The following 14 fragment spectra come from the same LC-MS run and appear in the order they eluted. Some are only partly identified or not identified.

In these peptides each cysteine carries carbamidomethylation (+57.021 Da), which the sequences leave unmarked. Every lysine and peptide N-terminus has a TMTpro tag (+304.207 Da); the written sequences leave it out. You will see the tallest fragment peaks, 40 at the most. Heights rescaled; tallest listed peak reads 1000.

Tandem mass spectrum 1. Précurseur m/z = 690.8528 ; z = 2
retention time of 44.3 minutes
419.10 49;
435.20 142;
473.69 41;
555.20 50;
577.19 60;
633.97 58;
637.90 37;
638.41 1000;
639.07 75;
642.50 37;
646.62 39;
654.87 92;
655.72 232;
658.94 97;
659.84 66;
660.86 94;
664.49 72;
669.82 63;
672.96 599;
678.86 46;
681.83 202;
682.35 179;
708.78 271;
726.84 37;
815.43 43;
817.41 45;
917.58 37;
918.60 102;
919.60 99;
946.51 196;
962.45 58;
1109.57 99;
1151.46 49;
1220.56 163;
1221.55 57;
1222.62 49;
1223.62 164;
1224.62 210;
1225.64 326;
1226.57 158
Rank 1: NFGGHEYPR [0.99]
Modifications: only the fixed ones
Calculated monoisotopic mass: 1379.6907 Da
Matched intensity: 15%
Annotation: 435.20 -> y_3, 815.43 -> y_7, 962.45 -> y_8, 419.10 -> b_1, 817.41 -> b_5, 946.51 -> b_6, 1109.57 -> b_7, 681.83 -> parent-H2O^2+

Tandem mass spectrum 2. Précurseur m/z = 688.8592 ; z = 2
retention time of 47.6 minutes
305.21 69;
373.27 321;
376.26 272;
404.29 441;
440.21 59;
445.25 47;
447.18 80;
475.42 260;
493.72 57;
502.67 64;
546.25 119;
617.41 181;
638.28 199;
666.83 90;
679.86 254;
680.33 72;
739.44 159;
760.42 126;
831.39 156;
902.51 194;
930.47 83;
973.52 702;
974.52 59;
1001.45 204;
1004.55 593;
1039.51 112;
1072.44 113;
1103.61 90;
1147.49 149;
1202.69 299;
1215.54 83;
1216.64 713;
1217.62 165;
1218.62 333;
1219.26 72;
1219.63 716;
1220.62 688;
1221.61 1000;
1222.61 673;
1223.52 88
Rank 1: AAYEASAAYR [0.90]
Modifications: only the fixed ones
Calculated monoisotopic mass: 1375.7057 Da
Matched intensity: 16%
Protein's organism: Streptomyces formicae
Annotation: 638.28 -> y_6, 930.47 -> y_8, 1001.45 -> y_9, 376.26 -> b_1, 447.18 -> b_2, 739.44 -> b_4, 1039.51 -> b_8, 1202.69 -> b_9, 679.86 -> parent-H2O^2+

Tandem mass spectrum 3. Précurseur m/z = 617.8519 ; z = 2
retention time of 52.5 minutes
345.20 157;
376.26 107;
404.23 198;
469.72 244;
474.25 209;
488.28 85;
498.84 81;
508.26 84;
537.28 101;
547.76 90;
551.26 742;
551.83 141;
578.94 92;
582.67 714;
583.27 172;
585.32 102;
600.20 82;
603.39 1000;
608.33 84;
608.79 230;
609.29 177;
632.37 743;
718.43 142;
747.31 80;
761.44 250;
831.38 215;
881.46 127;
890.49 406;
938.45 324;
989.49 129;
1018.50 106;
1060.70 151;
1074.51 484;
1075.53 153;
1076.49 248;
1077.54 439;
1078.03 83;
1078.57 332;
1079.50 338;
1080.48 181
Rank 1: VIDEEVAR [0.99]
Modifications: only the fixed ones
Calculated monoisotopic mass: 1233.6890 Da
Matched intensity: 41%
Protein's organism: Streptomyces formicae
Annotation: 345.20 -> y_3, 474.25 -> y_4, 603.39 -> y_5, 718.43 -> y_6, 831.38 -> y_7, 404.23 -> b_1, 632.37 -> b_3, 761.44 -> b_4, 890.49 -> b_5, 989.49 -> b_6, 1060.70 -> b_7, 585.32 -> y_5-H2O, 376.26 -> a_1, 608.79 -> parent-H2O^2+

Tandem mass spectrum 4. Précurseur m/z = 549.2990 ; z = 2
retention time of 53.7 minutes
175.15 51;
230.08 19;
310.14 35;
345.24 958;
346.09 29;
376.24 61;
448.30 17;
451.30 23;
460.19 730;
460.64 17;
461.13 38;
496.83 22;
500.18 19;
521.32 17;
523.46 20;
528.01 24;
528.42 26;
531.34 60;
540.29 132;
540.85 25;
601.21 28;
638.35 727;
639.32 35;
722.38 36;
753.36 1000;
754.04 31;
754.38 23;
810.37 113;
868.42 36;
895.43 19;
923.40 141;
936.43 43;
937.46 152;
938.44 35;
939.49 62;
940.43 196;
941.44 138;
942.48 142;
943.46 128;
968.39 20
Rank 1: AFDDGIR [0.99]
Modifications: only the fixed ones
Calculated monoisotopic mass: 1096.5838 Da
Matched intensity: 74%
Protein's organism: Streptomyces formicae
Annotation: 175.15 -> y_1, 345.24 -> y_3, 460.19 -> y_4, 722.38 -> y_6, 376.24 -> b_1, 523.46 -> b_2, 638.35 -> b_3, 753.36 -> b_4, 810.37 -> b_5, 923.40 -> b_6, 540.29 -> parent-H2O^2+, 639.32 -> b_3 M+1

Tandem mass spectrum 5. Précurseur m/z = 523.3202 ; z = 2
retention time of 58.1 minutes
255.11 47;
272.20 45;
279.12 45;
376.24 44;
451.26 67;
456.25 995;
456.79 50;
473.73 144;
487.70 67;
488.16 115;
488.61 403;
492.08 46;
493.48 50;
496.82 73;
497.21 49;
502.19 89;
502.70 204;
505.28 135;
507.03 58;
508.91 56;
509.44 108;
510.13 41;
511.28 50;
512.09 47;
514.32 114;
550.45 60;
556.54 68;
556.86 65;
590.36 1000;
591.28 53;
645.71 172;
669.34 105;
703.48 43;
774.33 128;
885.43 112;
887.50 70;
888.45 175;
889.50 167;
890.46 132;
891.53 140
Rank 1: GIDLAPR [0.40]; else GLDLAPR [0.40]
These differ only by I and L, which have the same mass.
Annotation (top candidate): 272.20 -> y_2, 456.25 -> y_4, 590.36 -> b_3, 703.48 -> b_4, 774.33 -> b_5, 255.11 -> y_2-NH3, 514.32 -> parent-H2O^2+, 591.28 -> b_3 M+1

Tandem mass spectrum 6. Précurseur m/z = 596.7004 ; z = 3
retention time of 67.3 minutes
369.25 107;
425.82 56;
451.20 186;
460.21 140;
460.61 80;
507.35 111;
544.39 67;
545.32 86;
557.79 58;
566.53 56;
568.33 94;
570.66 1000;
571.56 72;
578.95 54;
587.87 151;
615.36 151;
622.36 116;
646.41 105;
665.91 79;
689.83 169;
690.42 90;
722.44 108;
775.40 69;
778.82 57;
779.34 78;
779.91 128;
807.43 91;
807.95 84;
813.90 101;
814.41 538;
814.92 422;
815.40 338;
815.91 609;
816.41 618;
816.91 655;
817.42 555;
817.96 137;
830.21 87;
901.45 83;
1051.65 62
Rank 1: KLYTESLIGR [0.90]
Modifications: only the fixed ones
Calculated monoisotopic mass: 1787.0802 Da
Matched intensity: 13%
Annotation: 545.32 -> y_5, 775.40 -> y_7, 1051.65 -> y_9, 369.25 -> b_1^2+, 425.82 -> b_2^2+, 507.35 -> b_3^2+, 557.79 -> b_4^2+, 622.36 -> b_5^2+, 665.91 -> b_6^2+, 722.44 -> b_7^2+, 779.34 -> b_8^2+, 807.43 -> b_9^2+

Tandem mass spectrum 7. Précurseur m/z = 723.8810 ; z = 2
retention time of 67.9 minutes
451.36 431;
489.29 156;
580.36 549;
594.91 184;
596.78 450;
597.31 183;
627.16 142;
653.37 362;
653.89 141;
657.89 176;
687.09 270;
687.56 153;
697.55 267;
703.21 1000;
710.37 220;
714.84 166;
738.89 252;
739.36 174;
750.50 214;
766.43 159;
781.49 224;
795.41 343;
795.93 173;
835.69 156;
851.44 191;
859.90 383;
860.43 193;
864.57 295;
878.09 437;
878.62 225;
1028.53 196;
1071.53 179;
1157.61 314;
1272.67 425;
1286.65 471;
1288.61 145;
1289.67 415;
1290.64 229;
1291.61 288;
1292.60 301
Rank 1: ALYNYVEDR [0.90]
Modifications: only the fixed ones
Calculated monoisotopic mass: 1445.7475 Da
Matched intensity: 17%
Protein's organism: Streptomyces formicae
Annotation: 795.41 -> y_6, 1071.53 -> y_8, 489.29 -> b_2, 766.43 -> b_4, 1028.53 -> b_6, 1157.61 -> b_7, 1272.67 -> b_8, 714.84 -> parent-H2O^2+

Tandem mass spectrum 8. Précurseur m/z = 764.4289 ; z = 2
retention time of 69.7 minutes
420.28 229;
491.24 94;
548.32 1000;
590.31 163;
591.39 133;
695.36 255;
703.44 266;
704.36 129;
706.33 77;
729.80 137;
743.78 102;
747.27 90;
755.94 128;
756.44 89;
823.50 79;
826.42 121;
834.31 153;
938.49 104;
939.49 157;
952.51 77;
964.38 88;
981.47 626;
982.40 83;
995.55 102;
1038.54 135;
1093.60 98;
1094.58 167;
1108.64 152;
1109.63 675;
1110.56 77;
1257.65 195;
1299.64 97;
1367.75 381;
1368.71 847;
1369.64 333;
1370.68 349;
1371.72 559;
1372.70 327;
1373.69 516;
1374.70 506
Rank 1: DAVIYQVYPR [0.90]
Modifications: only the fixed ones
Calculated monoisotopic mass: 1526.8418 Da
Matched intensity: 12%
Annotation: 938.49 -> y_7, 1108.64 -> y_9, 420.28 -> b_1, 491.24 -> b_2, 590.31 -> b_3, 703.44 -> b_4, 1093.60 -> b_7, 704.36 -> b_4 M+1

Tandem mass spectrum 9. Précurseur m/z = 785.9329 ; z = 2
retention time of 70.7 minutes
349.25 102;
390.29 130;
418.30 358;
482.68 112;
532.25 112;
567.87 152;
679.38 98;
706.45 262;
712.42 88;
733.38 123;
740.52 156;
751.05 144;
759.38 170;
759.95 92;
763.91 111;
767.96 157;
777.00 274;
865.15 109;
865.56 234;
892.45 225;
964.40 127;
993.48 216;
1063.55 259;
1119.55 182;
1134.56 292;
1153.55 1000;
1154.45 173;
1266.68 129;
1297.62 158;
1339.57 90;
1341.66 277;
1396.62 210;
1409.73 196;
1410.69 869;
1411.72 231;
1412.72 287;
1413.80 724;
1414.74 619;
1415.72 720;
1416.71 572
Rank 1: ICTGEVVAYVR [0.99]
Modifications: only the fixed ones
Calculated monoisotopic mass: 1569.8510 Da
Matched intensity: 36%
Protein's organism: Streptomyces formicae
Annotation: 706.45 -> y_6, 892.45 -> y_8, 993.48 -> y_9, 1153.55 -> y_10, 418.30 -> b_1, 679.38 -> b_3, 964.40 -> b_6, 1063.55 -> b_7, 1134.56 -> b_8, 1297.62 -> b_9, 1396.62 -> b_10, 390.29 -> a_1, 777.00 -> parent-H2O^2+, 1154.45 -> y_10 M+1

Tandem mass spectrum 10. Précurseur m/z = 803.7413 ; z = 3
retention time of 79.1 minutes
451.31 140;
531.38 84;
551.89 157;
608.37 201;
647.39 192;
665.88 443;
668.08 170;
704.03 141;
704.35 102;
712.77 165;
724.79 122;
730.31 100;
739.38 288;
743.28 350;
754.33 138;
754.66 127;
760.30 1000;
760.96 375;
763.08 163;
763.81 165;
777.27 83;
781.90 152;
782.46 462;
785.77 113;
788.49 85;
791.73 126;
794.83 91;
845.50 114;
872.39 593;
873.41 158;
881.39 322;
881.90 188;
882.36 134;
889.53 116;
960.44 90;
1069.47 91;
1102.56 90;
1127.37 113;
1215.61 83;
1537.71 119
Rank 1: VAVGDTVDDFTLPDETGTPR [0.60]
Annotation: 531.38 -> y_5, 872.39 -> y_8, 781.90 -> y_14^2+, 712.77 -> b_11^2+, 1537.71 -> b_12, 1215.61 -> y_11-H2O, 608.37 -> y_11-H2O^2+, 665.88 -> y_12-H2O^2+, 704.03 -> b_11-H2O^2+, 760.30 -> b_12-H2O^2+, 1069.47 -> b_18^2+ or y_10-NH3, 873.41 -> y_8 M+1

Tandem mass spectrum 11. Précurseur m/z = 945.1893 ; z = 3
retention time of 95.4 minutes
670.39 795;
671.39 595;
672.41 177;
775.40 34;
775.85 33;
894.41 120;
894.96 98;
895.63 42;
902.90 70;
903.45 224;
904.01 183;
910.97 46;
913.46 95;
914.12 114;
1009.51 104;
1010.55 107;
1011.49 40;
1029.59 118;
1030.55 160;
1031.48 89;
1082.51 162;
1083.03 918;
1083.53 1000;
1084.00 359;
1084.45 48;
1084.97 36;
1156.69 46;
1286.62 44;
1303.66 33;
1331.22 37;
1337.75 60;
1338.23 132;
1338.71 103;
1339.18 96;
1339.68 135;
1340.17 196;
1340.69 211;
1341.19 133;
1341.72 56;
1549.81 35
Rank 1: GYAAGAVDYISKPFDPWVLR [0.90]
Modifications: only the fixed ones
Calculated monoisotopic mass: 2832.5460 Da
Matched intensity: 37%
Annotation: 670.39 -> y_5, 1029.59 -> y_8, 775.40 -> y_10^2+, 913.46 -> y_12^2+, 894.41 -> b_7, 1009.51 -> b_8, 903.45 -> b_12^2+, 1083.03 -> b_15^2+, 904.01 -> y_12-H2O^2+

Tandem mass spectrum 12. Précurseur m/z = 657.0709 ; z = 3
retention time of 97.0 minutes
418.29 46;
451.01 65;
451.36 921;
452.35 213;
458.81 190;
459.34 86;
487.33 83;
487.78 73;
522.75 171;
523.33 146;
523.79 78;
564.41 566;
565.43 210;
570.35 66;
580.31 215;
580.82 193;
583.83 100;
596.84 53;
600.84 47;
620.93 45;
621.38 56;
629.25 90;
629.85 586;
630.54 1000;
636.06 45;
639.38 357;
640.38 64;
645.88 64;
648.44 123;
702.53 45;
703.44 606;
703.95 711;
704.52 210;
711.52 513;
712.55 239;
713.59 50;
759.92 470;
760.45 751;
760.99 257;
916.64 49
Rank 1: TLNALVGADVFIK [0.90]
Modifications: only the fixed ones
Calculated monoisotopic mass: 1968.1905 Da
Matched intensity: 52%
Protein's organism: Streptomyces formicae
Annotation: 451.36 -> y_1, 564.41 -> y_2, 711.52 -> y_3, 916.64 -> b_6, 458.81 -> b_6^2+, 487.33 -> b_7^2+, 522.75 -> b_8^2+, 580.31 -> b_9^2+, 629.85 -> b_10^2+, 703.44 -> b_11^2+, 759.92 -> b_12^2+, 620.93 -> b_10-H2O^2+, 452.35 -> y_1 M+1, 565.43 -> y_2 M+1, 712.55 -> y_3 M+1

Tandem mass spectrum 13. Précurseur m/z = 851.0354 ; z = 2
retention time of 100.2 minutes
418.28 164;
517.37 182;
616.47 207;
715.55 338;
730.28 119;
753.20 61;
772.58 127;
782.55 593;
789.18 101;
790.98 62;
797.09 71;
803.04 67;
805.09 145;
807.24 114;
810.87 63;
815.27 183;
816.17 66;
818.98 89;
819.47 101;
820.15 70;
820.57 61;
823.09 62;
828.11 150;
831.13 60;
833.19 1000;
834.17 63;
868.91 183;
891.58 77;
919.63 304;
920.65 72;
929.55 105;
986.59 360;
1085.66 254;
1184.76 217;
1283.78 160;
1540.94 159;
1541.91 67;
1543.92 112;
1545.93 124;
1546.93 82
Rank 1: LVVVGFPFSK [0.99]
Modifications: only the fixed ones
Calculated monoisotopic mass: 1700.0522 Da
Matched intensity: 48%
Protein's organism: Streptomyces formicae
Annotation: 782.55 -> y_4, 929.55 -> y_5, 986.59 -> y_6, 1085.66 -> y_7, 1184.76 -> y_8, 1283.78 -> y_9, 418.28 -> b_1, 517.37 -> b_2, 616.47 -> b_3, 715.55 -> b_4, 772.58 -> b_5, 919.63 -> b_6, 891.58 -> a_6, 920.65 -> b_6 M+1

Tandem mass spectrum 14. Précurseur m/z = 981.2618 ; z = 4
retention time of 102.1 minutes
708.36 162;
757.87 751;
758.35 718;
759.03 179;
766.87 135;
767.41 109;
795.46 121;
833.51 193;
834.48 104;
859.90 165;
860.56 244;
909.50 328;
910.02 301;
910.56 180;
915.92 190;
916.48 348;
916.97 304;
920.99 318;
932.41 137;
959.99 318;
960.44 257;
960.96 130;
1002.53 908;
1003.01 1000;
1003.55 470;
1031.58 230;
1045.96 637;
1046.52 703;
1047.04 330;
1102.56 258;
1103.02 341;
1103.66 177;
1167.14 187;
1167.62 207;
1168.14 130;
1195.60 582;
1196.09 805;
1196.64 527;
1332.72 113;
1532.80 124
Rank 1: VDGASVVVDGETVGEISGEGLCVLVGVTHDDTK [0.90]
Modifications: only the fixed ones
Calculated monoisotopic mass: 3921.0174 Da
Matched intensity: 40%
Protein's organism: Streptomyces formicae
Annotation: 909.50 -> y_14^2+, 1003.01 -> y_16^2+, 1046.52 -> y_17^2+, 1103.02 -> y_18^2+, 1167.14 -> y_19^2+, 1196.09 -> y_20^2+, 833.51 -> b_6, 932.41 -> b_7, 1031.58 -> b_8, 1332.72 -> b_11, 1532.80 -> b_13, 766.87 -> b_13^2+, 795.46 -> b_14^2+, 859.90 -> b_15^2+, 916.48 -> b_16^2+, 959.99 -> b_17^2+, 834.48 -> b_6 M+1

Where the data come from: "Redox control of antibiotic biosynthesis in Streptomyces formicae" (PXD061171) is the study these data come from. The biological material was derived from Streptomyces formicae. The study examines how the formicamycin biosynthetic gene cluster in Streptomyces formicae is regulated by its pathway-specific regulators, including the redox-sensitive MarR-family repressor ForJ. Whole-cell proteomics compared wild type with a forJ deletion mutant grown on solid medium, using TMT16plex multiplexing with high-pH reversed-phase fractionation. The sample: material: whole-cell biomass; medium: SFM agar; time: 5 days growth. The digesting enzyme was trypsin. The instrument in this experiment was Orbitrap Eclipse; ions were fragmented by CID. MS2 resolution: low (0.5 m/z tolerance).